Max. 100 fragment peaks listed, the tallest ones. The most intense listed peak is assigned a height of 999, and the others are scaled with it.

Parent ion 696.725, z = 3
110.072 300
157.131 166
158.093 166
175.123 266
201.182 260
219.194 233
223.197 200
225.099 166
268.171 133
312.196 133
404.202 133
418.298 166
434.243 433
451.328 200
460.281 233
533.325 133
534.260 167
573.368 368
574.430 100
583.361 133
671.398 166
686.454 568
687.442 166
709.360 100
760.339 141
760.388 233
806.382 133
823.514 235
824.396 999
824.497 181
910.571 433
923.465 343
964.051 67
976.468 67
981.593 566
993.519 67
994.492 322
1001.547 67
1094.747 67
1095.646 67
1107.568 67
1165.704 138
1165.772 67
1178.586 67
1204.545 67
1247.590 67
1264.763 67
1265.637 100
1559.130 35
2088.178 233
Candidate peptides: {"(+304.21)-ETSSDVALASHILTALR": "99%"}
Formula: C83[13C]7H154N25[15N]O30; Share of listed intensity explained: 50%; Organism: Homo sapiens; Precursor neutral mass: 2087.153 Da; Order taken from the database: E1-S4, A9-S10, T14-R17
Assignments:
110.072 → imm. H
158.093 → y1-NH3
225.099 → int(SH)
460.281 → y4
573.368 → y5
583.361 → y11^2
686.454 → y6
709.360 → b4
806.382 → b5-H2O
823.514 → y7
824.396 → b5
923.465 → b6
981.593 → y9
994.492 → b7
1107.568 → b8
1165.704 → y11
1264.763 → y12
1265.637 → b10

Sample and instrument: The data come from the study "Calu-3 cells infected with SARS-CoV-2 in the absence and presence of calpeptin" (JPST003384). The sample comes from Homo sapiens. The sample: strain: Calu-3; material: cells. Enzyme used for proteolysis: trypsin. Spectra from TripleTOF 5600.